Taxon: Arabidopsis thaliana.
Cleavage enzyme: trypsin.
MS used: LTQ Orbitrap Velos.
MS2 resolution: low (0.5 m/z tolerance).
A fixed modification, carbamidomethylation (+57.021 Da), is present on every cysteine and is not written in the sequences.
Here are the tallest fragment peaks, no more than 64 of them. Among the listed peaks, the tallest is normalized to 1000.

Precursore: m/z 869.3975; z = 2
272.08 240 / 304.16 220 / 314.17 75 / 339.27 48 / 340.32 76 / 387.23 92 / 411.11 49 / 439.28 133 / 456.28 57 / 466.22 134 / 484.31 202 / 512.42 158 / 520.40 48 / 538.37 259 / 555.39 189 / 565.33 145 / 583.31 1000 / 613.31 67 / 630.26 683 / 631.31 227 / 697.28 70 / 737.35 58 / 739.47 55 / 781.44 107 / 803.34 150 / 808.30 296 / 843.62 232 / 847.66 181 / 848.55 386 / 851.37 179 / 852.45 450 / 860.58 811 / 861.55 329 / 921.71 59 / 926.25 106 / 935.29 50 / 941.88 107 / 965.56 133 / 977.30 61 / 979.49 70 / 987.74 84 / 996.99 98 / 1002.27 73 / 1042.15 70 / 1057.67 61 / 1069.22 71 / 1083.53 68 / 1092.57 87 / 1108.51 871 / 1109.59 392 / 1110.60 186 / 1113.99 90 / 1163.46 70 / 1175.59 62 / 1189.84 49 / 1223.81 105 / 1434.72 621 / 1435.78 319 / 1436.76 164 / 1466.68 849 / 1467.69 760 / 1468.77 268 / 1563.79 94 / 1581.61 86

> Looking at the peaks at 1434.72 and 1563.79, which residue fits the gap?
Observed difference: 129.07. Matching residue: glutamate (E). Residue mass: 129.04.

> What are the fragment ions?
1108.51 y10, 1466.68 y14, 860.58 prec-H2O²⁺, 1467.69 y14 13C, 630.26 b6, 1434.72 b14, 1109.59 y10 13C, 1435.78 b14 13C, 272.08 b2, 631.31 b6 13C, 304.16 y2, 803.34 y7, 1563.79 b15, 1581.61 y15, 1163.46 b11, 613.31 b6-NH3, 935.29 b9

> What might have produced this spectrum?
RDGSVDGFTPMGVDER
Assignment confidence: 99%

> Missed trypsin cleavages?
1, C-terminal to R1.